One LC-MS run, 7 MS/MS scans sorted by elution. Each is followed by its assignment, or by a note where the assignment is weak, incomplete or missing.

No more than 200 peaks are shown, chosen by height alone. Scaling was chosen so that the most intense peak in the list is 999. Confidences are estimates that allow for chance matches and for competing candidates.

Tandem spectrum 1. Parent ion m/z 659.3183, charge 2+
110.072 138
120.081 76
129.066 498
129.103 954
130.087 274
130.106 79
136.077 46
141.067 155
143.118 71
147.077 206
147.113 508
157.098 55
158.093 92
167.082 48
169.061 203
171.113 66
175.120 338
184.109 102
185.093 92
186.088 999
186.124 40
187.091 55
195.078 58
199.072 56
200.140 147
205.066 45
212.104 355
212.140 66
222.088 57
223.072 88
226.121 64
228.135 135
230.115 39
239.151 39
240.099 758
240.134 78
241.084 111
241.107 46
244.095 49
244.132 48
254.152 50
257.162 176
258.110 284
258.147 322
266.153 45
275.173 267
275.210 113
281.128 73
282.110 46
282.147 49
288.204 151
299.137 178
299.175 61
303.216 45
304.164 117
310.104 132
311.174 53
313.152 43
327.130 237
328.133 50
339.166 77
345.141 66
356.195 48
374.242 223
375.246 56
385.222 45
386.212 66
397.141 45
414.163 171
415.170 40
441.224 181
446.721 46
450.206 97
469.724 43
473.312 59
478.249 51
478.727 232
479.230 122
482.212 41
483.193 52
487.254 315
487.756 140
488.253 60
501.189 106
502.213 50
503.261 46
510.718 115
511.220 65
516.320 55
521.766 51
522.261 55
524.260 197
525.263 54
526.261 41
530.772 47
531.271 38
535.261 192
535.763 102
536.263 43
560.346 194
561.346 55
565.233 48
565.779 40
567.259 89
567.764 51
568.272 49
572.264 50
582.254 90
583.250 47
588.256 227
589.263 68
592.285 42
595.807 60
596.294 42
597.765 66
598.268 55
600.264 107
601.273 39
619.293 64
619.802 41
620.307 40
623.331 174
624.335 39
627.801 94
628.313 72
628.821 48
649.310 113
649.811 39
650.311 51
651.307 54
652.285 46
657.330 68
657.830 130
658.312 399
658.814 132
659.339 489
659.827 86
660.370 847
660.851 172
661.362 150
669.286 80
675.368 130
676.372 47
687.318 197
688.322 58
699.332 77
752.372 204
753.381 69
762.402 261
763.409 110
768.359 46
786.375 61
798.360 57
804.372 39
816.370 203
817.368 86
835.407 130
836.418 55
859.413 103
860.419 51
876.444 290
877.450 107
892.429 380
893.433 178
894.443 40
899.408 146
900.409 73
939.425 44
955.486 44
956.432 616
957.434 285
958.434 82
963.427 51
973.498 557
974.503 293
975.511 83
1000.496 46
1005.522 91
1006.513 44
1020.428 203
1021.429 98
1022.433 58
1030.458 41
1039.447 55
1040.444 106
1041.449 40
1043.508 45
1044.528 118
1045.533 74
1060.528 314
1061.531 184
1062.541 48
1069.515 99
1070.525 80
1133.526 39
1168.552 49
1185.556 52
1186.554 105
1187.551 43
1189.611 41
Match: EQSPSNDSVVQK
Certainty: confident, 98%
Modified residues: none
Calculated mass: 1316.6208 Da
Mass error: +0.9 ppm
Bond coverage: 9 of 11
Measured neutral mass: 1316.622 Da
Order not fixed by the main ion series: E1-Q2, S5-N6
Assigned peaks: 129.103 y1-H2O | 130.087 y1-NH3 | 130.106 y1-H2O 13C | 147.113 y1 | 230.115 a2 | 240.099 b2-H2O | 241.084 b2-NH3 | 257.162 y2-H2O | 258.110 b2 | 258.147 y2-NH3 | 275.173 y2 | 281.128 int PSN-H2O | 299.137 int PSN | 313.152 int QSP | 327.130 b3-H2O | 328.133 b3-H2O 13C | 345.141 b3 | 374.242 y3 | 375.246 y3 13C | 386.212 y7-H2O++ | 414.163 int PSND | 415.170 int PSND 13C | 473.312 y4 | 478.249 y9-H2O++ | 487.254 y9++ | 487.756 y9++ 13C | 488.253 y9++ 13C2 | 521.766 y10-H2O++ | 522.261 y10-NH3++ | 530.772 y10++ | 531.271 y10++ 13C | 560.346 y5 | 561.346 y5 13C | 600.264 int PSNDSV | 675.368 y6 | 676.372 y6 13C | 859.413 y8-NH3 | 860.419 y8-NH3 13C | 876.444 y8 | 877.450 y8 13C | 955.486 y9-H2O | 973.498 y9 | 974.503 y9 13C | 975.511 y9 13C2 | 1043.508 y10-NH3 | 1060.528 y10 | 1061.531 y10 13C | 1062.541 y10 13C2

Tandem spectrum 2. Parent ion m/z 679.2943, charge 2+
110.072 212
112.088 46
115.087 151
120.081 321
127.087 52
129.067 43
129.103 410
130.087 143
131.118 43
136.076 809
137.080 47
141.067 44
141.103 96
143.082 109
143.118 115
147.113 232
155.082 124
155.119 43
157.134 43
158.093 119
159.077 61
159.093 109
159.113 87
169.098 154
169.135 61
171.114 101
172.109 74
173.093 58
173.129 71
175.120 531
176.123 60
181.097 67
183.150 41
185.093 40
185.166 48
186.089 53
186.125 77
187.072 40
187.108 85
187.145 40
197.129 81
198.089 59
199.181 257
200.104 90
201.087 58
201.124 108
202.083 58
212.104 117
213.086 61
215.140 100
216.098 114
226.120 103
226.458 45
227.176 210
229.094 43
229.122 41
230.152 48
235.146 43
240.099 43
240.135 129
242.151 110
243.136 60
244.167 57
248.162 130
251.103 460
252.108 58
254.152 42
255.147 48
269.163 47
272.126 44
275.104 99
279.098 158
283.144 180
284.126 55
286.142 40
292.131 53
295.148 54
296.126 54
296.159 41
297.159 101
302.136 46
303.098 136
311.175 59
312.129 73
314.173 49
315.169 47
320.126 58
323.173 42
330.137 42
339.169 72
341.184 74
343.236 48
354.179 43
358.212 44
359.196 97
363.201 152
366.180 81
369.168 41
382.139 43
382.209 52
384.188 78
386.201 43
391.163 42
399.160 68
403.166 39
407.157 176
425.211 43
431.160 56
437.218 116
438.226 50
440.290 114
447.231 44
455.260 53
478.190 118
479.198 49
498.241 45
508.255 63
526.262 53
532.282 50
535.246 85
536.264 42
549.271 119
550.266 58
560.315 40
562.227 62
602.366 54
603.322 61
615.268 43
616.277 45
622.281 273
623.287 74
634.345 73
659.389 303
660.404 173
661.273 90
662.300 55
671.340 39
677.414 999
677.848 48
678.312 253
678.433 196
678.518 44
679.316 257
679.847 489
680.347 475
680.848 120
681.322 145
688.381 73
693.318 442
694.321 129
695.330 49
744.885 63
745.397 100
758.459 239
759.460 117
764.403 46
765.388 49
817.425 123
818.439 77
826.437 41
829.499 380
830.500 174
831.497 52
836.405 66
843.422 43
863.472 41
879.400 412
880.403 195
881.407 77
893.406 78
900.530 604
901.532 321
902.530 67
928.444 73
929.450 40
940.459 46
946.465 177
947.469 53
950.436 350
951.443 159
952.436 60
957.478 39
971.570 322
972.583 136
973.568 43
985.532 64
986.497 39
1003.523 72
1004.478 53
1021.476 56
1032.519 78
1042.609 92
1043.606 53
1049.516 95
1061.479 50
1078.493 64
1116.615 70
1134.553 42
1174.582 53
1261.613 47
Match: DYQAWASGDTSR selected as M+1
Certainty: confident, 99%
Modified residues: none
Calculated mass: 1355.5742 Da
Bond coverage: 8 of 11
Measured neutral mass: 1356.574 Da (M+1 peak)
Order not fixed by the main ion series: D1-Y2, G8-D9, T10-S11
Assigned peaks: 112.088 R-NH3 immonium | 136.076 Y immonium | 137.080 Y immonium 13C | 158.093 y1-NH3 | 159.093 W immonium | 175.120 y1 | 176.123 y1 13C | 198.089 int ASG-H2O | 216.098 int ASG | 251.103 a2 | 252.108 a2 13C | 279.098 b2 | 363.201 y3 | 407.157 b3 | 478.190 b4 | 479.198 b4 13C | 535.246 y5 | 622.281 y6 | 623.287 y6 13C | 693.318 y7 | 694.321 y7 13C | 695.330 y7 13C2 | 879.400 y8 | 880.403 y8 13C | 881.407 y8 13C2 | 950.436 y9 | 951.443 y9 13C | 1078.493 y10

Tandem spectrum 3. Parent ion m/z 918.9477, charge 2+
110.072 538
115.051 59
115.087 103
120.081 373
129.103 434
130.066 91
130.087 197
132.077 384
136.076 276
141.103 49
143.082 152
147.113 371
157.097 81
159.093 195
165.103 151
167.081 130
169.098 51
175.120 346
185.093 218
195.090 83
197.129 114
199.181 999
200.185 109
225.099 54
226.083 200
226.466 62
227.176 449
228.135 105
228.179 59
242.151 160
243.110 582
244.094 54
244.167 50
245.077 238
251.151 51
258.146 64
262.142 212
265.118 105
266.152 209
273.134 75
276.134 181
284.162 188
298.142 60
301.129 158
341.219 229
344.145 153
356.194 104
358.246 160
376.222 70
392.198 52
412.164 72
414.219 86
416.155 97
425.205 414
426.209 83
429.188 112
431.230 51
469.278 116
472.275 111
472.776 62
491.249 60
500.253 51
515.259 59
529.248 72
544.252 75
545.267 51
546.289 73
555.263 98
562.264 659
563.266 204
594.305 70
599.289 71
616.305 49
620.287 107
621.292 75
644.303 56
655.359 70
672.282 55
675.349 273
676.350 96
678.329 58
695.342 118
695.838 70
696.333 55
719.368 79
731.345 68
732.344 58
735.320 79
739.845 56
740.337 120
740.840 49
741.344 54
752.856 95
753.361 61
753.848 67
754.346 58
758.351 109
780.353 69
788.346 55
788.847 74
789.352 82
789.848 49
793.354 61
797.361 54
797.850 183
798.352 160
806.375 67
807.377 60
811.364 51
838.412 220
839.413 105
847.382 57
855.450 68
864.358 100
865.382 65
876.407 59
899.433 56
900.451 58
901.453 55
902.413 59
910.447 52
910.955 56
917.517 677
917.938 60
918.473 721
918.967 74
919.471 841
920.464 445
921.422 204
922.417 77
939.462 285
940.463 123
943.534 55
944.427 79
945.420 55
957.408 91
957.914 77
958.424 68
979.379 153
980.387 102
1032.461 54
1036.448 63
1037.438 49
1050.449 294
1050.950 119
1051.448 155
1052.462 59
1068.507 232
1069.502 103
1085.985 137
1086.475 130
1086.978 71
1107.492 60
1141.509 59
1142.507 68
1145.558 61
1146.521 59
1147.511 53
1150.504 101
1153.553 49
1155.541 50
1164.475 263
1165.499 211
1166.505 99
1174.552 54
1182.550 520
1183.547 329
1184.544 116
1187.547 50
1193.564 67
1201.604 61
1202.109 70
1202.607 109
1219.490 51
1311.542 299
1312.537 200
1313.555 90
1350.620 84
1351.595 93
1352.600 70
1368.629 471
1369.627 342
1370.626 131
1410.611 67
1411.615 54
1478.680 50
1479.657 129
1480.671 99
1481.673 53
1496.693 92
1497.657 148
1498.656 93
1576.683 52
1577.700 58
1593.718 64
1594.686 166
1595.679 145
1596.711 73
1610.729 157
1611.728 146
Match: unidentified
Measured neutral mass: 1835.881 Da

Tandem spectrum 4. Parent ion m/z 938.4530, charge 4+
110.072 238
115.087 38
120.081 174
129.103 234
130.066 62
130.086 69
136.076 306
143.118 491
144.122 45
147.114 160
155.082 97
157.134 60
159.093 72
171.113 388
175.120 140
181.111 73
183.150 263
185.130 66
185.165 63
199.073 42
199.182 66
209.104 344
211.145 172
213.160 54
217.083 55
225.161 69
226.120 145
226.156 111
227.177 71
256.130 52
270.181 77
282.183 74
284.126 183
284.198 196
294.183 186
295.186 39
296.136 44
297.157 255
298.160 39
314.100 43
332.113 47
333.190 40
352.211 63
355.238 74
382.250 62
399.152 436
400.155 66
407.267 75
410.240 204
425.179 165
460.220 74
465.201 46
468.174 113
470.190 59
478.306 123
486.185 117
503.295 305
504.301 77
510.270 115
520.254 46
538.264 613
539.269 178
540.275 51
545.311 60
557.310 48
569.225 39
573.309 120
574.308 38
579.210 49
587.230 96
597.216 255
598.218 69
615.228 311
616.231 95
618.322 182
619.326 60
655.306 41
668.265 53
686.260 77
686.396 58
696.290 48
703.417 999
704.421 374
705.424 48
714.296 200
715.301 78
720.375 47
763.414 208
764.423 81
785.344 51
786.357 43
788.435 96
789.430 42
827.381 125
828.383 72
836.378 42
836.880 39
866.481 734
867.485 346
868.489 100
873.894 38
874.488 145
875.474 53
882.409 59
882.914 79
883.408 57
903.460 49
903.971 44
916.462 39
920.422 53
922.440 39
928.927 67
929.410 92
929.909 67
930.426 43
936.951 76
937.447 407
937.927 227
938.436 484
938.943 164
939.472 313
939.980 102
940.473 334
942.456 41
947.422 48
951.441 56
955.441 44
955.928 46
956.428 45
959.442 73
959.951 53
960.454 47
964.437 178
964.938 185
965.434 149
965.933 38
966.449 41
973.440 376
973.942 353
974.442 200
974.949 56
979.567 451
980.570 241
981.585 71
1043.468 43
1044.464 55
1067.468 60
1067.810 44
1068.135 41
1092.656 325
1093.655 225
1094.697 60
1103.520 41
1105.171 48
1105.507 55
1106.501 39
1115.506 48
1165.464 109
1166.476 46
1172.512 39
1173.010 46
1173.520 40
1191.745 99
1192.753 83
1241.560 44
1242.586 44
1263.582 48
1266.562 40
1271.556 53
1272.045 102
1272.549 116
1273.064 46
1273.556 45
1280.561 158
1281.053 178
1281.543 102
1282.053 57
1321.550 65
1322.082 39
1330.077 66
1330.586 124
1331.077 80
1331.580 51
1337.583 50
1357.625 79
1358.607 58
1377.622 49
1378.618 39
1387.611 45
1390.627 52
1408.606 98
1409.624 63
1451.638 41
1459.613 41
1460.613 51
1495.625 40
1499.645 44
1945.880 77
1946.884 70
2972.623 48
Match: HASELPKW[Oxidation]NYDGSSTGQAPGEDSEVILYPQAIFK
Certainty: unlikely, 35%
Not ruled out: another sequence or form (likely, 65%)
Measured neutral mass: 3749.783 Da
Assigned peaks: 110.072 H immonium | 120.081 F immonium | 129.103 y1-H2O | 130.086 y1-NH3 | 136.076 Y immonium | 147.114 y1 | 155.082 int PG | 157.134 int AI-CO | 159.093 W immonium | 181.111 a2 | 183.150 int LP-CO | 185.130 int AI | 185.165 int VI-CO | 199.073 int SE-H2O | 199.182 int IL-CO | 209.104 b2 | 211.145 int LP | 213.160 int VI | 217.083 int SE | 226.120 int PQ | 226.156 int PK | 227.177 int IL | 284.126 int PGE | 294.183 y2 | 295.186 y2 13C | 296.136 b3 | 297.157 int QAP | 298.160 int QAP 13C | 314.100 int EDS-H2O | 332.113 int EDS | 352.211 y6++ | 399.152 int PGED | 400.155 int PGED 13C | 407.267 y3 | 410.240 int PQAI | 425.179 b4 | 460.220 int YPQA | 478.306 y4 | 486.185 int PGEDS | 510.270 a5 | 520.254 b5-H2O | 538.264 b5 | 539.269 b5 13C | 540.275 b5 13C2 | 557.310 int PQAIF | 615.228 int PGEDSE | 616.231 int PGEDSE 13C | 686.396 y6-NH3 | 703.417 y6 | 704.421 y6 13C | 705.424 y6 13C2 | 763.414 b7 | 764.423 b7 13C | 836.378 b15-H2O++ | 836.880 b15-H2O++ 13C | 866.481 y7 | 867.485 y7 13C | 868.489 y7 13C2 | 873.894 b16++ | 928.927 b17-H2O++ | 929.410 b17-NH3++ | 929.909 b17-NH3++ 13C | 964.437 b18-H2O++ | 964.938 b18-H2O++ 13C | 965.434 b18-H2O++ 13C2 | 965.933 b18-H2O++ 13C3 | 973.440 b18++ | 973.942 b18++ 13C | 974.442 b18++ 13C2 | 974.949 b18++ 13C3 | 979.567 y8 | 980.570 y8 13C | 1092.656 y9 | 1093.655 y9 13C | 1172.512 b22++ | 1173.010 b22++ 13C | 1173.520 b22++ 13C2 | 1242.586 b10 | 1271.556 b24-H2O++ | 1272.045 b24-NH3++ | 1272.549 b24-NH3++ 13C | 1280.561 b24++ | 1281.053 b24++ 13C | 1330.077 b25++ | 1330.586 b25++ 13C | 1331.077 b25++ 13C2 | 1331.580 b25++ 13C3 | 1357.625 b11 | 1377.622 b26-H2O++ | 1945.880 b18 | 1946.884 b18 13C

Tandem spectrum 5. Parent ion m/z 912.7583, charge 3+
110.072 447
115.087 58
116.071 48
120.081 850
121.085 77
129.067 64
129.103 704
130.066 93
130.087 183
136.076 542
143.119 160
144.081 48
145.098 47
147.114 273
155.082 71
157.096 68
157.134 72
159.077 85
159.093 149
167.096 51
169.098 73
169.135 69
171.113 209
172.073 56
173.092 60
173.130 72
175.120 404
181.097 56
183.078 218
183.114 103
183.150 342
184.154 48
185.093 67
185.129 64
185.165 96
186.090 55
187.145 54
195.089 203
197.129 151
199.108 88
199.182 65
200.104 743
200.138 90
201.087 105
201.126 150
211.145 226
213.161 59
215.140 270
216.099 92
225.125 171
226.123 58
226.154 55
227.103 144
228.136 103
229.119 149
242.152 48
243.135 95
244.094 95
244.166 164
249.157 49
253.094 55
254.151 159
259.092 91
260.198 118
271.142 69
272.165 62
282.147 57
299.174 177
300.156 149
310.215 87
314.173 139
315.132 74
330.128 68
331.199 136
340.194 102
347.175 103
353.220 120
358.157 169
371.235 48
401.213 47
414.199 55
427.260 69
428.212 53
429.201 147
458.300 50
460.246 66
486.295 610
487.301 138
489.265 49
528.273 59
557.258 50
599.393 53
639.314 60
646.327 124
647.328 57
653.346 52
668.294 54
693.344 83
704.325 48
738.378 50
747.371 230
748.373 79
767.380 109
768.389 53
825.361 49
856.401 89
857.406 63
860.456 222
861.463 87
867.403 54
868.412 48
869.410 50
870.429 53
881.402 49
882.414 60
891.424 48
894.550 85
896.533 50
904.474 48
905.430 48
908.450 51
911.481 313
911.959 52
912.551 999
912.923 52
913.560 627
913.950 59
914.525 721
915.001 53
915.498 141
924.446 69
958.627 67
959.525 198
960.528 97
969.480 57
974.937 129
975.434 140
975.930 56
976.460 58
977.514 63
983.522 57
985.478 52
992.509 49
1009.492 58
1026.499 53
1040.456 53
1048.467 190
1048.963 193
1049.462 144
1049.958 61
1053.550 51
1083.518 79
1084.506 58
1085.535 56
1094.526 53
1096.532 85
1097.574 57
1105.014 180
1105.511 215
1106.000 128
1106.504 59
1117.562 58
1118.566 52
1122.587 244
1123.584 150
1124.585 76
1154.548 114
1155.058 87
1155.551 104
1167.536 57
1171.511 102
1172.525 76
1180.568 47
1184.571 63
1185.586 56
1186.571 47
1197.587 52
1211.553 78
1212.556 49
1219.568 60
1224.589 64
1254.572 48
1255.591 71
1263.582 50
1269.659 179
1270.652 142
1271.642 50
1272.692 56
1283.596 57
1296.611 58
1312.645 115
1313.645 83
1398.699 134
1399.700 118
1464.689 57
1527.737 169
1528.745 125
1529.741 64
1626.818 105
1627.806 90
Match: VAEEVIFGQDNVTTGASNDFMQVSR with a sodium ion in place of a proton (+21.982 Da) (unlocalised)
Certainty: possible, 40%
Not ruled out: another sequence or form (possible, 60%)
Measured neutral mass: 2735.253 Da
Assigned peaks: 120.081 F immonium | 121.085 F immonium 13C | 143.119 a2 | 171.113 b2 | 175.120 y1 | 272.165 a3 | 282.147 b3-H2O | 300.156 b3 | 429.201 b4 | 528.273 b5 | 767.380 y6 | 768.389 y6 13C | 882.414 y7 | 974.937 y18++ | 975.434 y18++ 13C | 975.930 y18++ 13C2 | 1048.467 y19++ | 1048.963 y19++ 13C | 1049.462 y19++ 13C2 | 1049.958 y19++ 13C3 | 1083.518 y9 | 1105.014 y20++ | 1105.511 y20++ 13C | 1154.548 y10 | 1155.551 y10 13C | 1211.553 y11 | 1212.556 y11 13C | 1283.596 y23++

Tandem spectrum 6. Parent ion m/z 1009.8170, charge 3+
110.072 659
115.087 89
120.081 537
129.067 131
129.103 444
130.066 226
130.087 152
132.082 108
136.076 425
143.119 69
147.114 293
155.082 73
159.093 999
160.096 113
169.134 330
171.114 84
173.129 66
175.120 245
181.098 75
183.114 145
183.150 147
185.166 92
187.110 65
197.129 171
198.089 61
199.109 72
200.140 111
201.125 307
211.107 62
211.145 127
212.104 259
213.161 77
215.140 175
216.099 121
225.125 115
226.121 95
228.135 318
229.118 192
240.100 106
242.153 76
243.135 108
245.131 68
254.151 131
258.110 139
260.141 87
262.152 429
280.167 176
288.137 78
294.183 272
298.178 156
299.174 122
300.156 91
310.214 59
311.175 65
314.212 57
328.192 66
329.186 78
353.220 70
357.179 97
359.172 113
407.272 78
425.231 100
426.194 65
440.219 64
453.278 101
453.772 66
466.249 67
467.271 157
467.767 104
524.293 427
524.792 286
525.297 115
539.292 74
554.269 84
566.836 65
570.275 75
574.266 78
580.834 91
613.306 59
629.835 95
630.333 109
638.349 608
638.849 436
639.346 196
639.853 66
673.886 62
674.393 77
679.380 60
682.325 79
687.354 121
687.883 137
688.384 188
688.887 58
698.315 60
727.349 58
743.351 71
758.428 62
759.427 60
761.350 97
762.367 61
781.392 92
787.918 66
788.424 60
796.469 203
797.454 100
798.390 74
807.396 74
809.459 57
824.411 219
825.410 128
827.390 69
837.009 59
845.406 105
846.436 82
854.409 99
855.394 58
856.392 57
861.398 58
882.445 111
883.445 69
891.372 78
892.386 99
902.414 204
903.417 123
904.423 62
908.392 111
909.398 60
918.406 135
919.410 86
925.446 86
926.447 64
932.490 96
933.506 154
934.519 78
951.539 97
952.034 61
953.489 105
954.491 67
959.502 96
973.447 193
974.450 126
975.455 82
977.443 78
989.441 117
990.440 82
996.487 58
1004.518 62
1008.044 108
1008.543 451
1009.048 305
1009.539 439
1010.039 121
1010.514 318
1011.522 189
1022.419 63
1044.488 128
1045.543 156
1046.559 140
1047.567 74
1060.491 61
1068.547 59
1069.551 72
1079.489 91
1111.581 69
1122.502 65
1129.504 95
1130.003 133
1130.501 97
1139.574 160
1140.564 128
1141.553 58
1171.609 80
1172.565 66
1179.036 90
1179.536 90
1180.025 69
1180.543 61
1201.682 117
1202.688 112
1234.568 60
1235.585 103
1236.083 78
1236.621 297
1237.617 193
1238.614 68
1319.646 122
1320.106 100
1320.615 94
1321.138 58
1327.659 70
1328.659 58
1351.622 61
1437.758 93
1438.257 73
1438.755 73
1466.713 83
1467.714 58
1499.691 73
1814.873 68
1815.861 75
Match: VEQSLLVTGFGYEHDDPWATNMELFK selected as M+1
Certainty: confident, 99%
Modified residues: none
Calculated mass: 3025.4168 Da
Bond coverage: 14 of 25
Measured neutral mass: 3026.429 Da (M+1 peak)
Order not fixed by the main ion series: V1-E2, S4-L5, T8-D15, N21-E23
Assigned peaks: 110.072 H immonium | 120.081 F immonium | 129.103 y1-H2O | 130.087 y1-NH3 | 136.076 Y immonium | 147.114 y1 | 159.093 W immonium | 160.096 W immonium 13C | 201.125 a2 | 211.107 b2-H2O | 229.118 b2 | 260.141 y4-NH3++ | 294.183 y2 | 314.212 int SLL | 329.186 a3 | 357.179 b3 | 359.172 int WAT | 407.272 y3 | 426.194 b4-H2O | 539.292 b5-H2O | 570.275 y9++ | 781.392 y6 | 882.445 y7 | 883.445 y7 13C | 953.489 y8 | 954.491 y8 13C | 1129.504 y19++ | 1130.003 y19++ 13C | 1130.501 y19++ 13C2 | 1139.574 y9 | 1179.036 y20++ | 1179.536 y20++ 13C | 1235.585 y21++ | 1236.083 y21++ 13C | 1236.621 y10 | 1237.617 y10 13C | 1238.614 y10 13C2 | 1351.622 y11

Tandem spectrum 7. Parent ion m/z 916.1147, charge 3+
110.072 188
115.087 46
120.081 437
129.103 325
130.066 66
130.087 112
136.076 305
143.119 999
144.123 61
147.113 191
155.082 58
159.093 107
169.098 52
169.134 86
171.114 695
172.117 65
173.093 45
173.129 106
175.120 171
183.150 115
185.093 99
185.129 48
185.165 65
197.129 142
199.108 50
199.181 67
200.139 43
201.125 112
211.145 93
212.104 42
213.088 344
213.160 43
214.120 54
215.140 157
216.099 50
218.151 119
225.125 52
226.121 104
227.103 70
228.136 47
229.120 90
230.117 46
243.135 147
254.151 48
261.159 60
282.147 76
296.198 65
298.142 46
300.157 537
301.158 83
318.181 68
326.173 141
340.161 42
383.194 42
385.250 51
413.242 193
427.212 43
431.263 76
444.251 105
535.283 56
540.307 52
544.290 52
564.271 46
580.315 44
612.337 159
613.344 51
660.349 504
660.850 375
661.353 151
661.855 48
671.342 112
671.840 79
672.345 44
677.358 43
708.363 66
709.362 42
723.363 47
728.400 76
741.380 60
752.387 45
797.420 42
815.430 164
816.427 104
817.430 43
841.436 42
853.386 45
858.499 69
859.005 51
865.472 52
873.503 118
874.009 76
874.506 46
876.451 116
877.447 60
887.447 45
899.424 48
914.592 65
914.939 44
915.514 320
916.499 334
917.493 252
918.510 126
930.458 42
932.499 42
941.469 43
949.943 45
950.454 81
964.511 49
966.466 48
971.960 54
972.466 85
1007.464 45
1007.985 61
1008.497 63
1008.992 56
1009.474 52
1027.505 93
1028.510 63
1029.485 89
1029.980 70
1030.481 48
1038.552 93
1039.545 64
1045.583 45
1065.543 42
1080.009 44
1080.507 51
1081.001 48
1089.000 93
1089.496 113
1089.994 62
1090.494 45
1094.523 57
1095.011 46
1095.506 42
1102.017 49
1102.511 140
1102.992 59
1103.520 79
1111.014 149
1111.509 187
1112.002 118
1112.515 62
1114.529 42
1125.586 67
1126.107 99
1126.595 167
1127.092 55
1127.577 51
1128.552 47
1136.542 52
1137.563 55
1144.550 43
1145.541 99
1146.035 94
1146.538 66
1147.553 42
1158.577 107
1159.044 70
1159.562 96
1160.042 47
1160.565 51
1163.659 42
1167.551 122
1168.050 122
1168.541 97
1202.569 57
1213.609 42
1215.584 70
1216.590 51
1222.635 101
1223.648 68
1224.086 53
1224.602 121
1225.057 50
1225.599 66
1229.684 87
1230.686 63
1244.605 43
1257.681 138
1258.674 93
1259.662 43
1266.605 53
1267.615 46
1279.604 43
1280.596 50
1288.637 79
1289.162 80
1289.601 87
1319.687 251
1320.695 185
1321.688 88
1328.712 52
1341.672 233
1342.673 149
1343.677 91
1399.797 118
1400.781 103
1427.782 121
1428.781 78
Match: AVELLYDTALISSGFTPDSPAELGNK with a potassium ion in place of a proton (+37.956 Da) (unlocalised)
Certainty: possible, 40%
Not ruled out: another sequence or form (possible, 60%)
Measured neutral mass: 2745.322 Da
Assigned peaks: 120.081 F immonium | 129.103 y1-H2O | 130.087 y1-NH3 | 136.076 Y immonium | 143.119 a2 | 144.123 a2 13C | 147.113 y1 | 171.114 b2 | 172.117 b2 13C | 261.159 y2 | 282.147 b3-H2O | 298.142 int PAE | 300.157 b3 | 301.158 b3 13C | 318.181 y3 | 413.242 b4 | 431.263 y4 | 728.400 y7 | 797.420 y8-H2O | 815.430 y8 | 816.427 y8 13C | 817.430 y8 13C2 | 930.458 y9 | 1027.505 y10 | 1028.510 y10 13C | 1029.485 y20++ | 1029.980 y20++ 13C | 1030.481 y20++ 13C2 | 1102.017 y21-H2O++ | 1102.511 y21-NH3++ | 1111.014 y21++ | 1111.509 y21++ 13C | 1112.002 y21++ 13C2 | 1128.552 y11 | 1159.044 y22-NH3++ | 1167.551 y22++ | 1168.050 y22++ 13C | 1215.584 y23-NH3++ | 1222.635 b11-H2O | 1223.648 b11-H2O 13C | 1224.086 y23++ | 1279.604 y24-H2O++ | 1288.637 y24++

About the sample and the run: Proteins were subjected to digestion with trypsin. The method of fragmentation was HCD.